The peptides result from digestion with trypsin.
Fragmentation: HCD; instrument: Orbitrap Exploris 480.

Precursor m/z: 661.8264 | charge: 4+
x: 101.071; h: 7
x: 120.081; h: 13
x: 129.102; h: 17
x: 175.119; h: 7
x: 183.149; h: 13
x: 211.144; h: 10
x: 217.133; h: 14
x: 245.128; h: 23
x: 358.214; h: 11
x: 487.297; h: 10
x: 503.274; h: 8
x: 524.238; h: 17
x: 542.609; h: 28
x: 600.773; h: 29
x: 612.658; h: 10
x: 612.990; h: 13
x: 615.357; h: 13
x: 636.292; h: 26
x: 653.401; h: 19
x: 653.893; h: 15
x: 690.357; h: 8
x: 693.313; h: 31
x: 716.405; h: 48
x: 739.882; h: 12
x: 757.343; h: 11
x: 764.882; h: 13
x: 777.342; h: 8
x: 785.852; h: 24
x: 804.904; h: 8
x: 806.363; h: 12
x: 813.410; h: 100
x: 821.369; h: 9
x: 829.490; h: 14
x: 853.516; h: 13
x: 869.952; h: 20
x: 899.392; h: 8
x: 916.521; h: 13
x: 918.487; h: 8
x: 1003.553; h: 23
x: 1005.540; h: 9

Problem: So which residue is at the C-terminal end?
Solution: R, arginine.

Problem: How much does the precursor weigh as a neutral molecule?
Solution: The value is 2643.276 Da, the product of (m/z − 1.00728) and 4.

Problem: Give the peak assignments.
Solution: 175.119 y1 +R, 487.297 y4 +QLA, 615.357 y5 +Q, 716.405 y6 +T, 829.490 y7 +I, 916.521 y8 +S, 1003.553 y9 +S, 690.357 b6, 600.773 b11++, 636.292 b12++ +A, 693.313 b13++ +N, 757.343 b14++ +Q, 785.852 b15++ +G, 524.238 b15+++, 821.369 b16++ +A, 777.342 b15-NH3++, 899.392 b18-H2O++, 101.071 a2

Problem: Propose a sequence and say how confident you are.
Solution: AGREYIHNSGDANQGASSITQQLAR
Probability: 99%
Not ruled out: n/a